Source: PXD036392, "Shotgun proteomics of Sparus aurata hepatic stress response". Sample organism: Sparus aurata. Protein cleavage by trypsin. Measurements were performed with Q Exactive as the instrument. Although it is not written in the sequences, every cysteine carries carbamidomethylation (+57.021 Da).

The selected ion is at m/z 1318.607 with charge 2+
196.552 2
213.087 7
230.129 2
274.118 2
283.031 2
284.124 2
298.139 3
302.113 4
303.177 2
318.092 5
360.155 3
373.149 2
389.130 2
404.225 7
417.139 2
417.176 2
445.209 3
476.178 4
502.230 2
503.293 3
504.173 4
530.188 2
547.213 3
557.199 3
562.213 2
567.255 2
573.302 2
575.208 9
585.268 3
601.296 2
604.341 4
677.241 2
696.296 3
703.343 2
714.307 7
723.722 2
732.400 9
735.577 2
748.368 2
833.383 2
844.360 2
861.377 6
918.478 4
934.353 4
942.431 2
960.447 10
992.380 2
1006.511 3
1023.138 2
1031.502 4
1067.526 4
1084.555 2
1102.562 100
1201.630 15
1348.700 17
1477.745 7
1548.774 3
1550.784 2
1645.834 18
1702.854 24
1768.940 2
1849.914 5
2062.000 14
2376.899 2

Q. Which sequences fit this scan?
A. SDDWAPDFGPAEFVPSWGATVTGAR [near certain]

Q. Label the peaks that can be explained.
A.
mz,ion
213.087,int. PD
274.118,int. SW
284.124,int. APD
298.139,int. PAE
302.113,int. DW
303.177,y3
318.092,b3
360.155,int. PDF
373.149,int. DWA
404.225,y4
417.139,int. DDW
417.176,int. PDFG
445.209,int. PAEF
476.178,a4
503.293,y5
504.173,b4
547.213,a5
557.199,b5-H2O
575.208,b5
585.268,int. PDFGPA
604.341,y6
732.400,y8
918.478,y9
934.353,b8
1031.502,y20++
1084.555,y11-H2O
1102.562,y11
1201.630,y12
1348.700,y13
1477.745,y14
1548.774,y15
1645.834,y16
1702.854,y17
1849.914,y18
2062.000,y20

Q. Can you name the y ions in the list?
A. y3, y4, y5, y6, y8, y9, y11, y12, y13, y14, y15, y16, y17, y18 and y20.

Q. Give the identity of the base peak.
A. The annotation at m/z 1102.562 is y11, which stands for the last 11 residues (PSWGATVTGAR), charge 1+.

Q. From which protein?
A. Formimidoyltransferase-cyclodeaminase (FTCD, A0A671YZ77), residues 155 to 179.